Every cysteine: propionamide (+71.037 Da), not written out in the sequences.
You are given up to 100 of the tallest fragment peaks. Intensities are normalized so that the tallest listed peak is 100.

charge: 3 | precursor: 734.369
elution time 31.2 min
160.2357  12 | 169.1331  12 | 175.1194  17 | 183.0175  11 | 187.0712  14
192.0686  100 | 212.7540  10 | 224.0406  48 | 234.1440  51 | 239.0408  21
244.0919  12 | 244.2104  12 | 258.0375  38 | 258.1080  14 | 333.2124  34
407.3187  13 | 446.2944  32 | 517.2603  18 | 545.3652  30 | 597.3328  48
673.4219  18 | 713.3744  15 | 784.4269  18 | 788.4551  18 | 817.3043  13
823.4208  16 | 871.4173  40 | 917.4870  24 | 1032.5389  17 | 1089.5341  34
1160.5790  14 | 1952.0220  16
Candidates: {"SKEATPVAAGEAGDEDGAVIVSK": "very high, 99%"}
Theoretical neutral mass: 2200.0859 Da
Protein's organism: Mus musculus
Neutral mass: 2200.085 Da
Order not shown by the fragments: S1-T5, P6-V7, A9-E11, G17-A18, S22-K23
Assigned peaks: [(234.1440, "y2"), (333.2124, "y3"), (446.2944, "y4"), (545.3652, "y5"), (673.4219, "y7"), (788.4551, "y8"), (917.4870, "y9"), (1032.5389, "y10"), (1089.5341, "y11"), (1160.5790, "y12"), (517.2603, "b5"), (713.3744, "b7"), (784.4269, "b8"), (187.0712, "internal-GE"), (244.0919, "internal-AGD"), (258.1080, "internal-AGE")]

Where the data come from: Sampled organism(s): Mus musculus. Experimental condition: strain: NIH-3T3; material: fibroblast cells; treatment: retroviral transduction of ARHGAP36-LAP; time: 24 hours after transduction; medium: DMEM with 10% calf serum; extract: LAP tandem affinity purification (anti-GFP and S-protein beads), on-bead digest. Peptides were generated by digestion with trypsin.